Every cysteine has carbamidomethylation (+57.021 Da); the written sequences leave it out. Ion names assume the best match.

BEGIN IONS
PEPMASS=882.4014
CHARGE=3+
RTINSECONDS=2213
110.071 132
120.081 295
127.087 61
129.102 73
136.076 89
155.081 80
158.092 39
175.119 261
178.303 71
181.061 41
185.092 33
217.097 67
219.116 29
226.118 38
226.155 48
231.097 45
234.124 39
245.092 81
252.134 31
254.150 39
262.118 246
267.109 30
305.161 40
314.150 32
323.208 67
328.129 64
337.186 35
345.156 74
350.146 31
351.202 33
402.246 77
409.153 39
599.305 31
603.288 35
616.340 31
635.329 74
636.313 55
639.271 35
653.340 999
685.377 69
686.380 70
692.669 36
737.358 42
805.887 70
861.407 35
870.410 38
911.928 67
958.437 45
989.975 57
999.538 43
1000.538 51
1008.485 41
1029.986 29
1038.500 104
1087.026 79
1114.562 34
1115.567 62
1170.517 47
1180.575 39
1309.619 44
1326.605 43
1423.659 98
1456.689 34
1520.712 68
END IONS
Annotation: immonium H (110.07) | immonium F (120.08) | internal PG-CO (127.09) | internal PG (155.08) | y1-NH3 (158.09) | y1 (175.12) | internal PS (185.09) | internal ET (231.10) | a2 (234.12) | b2-NH3 (245.09) | internal PPG (252.13) | internal PGV (254.15) | b2 (262.12) | internal EH (267.11) | y2-NH3 (305.16) | b3-CH4SO (345.16) | internal PPGV (351.20) | b3 (409.15) | y10²⁺ (599.31) | y5-H2O (635.33) | y5-NH3 (636.31) | y5 (653.34) | y12²⁺ (737.36) | y13²⁺ (805.89) | y14-H2O²⁺ (861.41) | y14²⁺ (870.41) | y8-NH3 (1008.49) | y10-NH3 (1180.58) | y11-NH3 (1309.62) | y12-NH3 (1456.69)
ID: FNM(ox)PPGVM(ox)EHFETATRDPSFFR
P(correct): 0.90
Mods: oxidation on M3 and oxidation on M8; Explained intensity: 62%; Cleavages seen: 8 of 21; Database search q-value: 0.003; Observed mass: 2644.182 Da

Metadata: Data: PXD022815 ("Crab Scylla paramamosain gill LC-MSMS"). Species: Scylla paramamosain. Protease used: trypsin. Precursors were fragmented using HCD; instrument: Orbitrap Fusion Lumos.